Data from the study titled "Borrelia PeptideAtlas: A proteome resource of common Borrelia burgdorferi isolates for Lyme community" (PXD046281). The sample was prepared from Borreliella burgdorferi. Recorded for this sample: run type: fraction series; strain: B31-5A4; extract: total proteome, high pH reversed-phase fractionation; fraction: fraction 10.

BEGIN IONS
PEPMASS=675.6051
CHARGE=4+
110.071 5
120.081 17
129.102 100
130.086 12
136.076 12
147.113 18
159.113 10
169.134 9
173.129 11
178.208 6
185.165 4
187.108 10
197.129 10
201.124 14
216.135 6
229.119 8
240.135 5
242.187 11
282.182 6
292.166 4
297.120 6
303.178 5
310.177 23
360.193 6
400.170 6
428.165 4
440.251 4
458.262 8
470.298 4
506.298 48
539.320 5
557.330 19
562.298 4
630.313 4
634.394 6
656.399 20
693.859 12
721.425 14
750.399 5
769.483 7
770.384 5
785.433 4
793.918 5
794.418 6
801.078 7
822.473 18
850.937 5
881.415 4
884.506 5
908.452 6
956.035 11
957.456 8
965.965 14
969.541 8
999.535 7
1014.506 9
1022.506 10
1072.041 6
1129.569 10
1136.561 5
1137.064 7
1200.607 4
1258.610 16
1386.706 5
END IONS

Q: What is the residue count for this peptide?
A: It has 23 residues.

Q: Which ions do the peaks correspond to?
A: 147.113 is y1 +K, 310.177 is y2 +Y, 506.298 is y4 +PV, 634.394 is y5 +K, 721.425 is y6 +S, 822.473 is y7 +T, 969.541 is y8 +F, 1129.569 is y9 +C[Carbamidomethyl], 1258.610 is y10 +E, 1386.706 is y11 +K, 693.859 is y11(2+), 750.399 is y12(2+) +L, 793.918 is y13(2+) +S, 850.937 is y14(2+) +N, 908.452 is y15(2+) +D, 965.965 is y16(2+) +D, 1022.506 is y17(2+) +L, 1072.041 is y18(2+) +V, 1136.561 is y19(2+) +E, 187.108 is b2 +VS, 557.330 is b5 +LKE, 656.399 is b6 +V, 769.483 is b7 +L, 884.506 is b8 +D, 999.535 is b9 +D, 1200.607 is b11 +NS, 129.102 is y1-18, 130.086 is y1-17, 292.166 is y2-18, 957.456 is y16-17(2+), 282.182 is b3-18, 539.320 is b5-18, 159.113 is a2, 169.134 is int PV-28, 173.129 is int SL-28, 197.129 is int PV, 201.124 is int SL, 216.135 is int SK, 229.119 is int EV, 242.187 is int LK, 360.193 is int PVY, 458.262 is int SLKE, 470.298 is int LKEV, 120.081 is immonium F, 136.076 is immonium Y, 794.418 is y13(2+)+i, 1137.064 is y19(2+)+i

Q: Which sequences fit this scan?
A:
#1 VSLKEVLDDNSLKEC[Carbamidomethyl]FTSKPVYK [99%]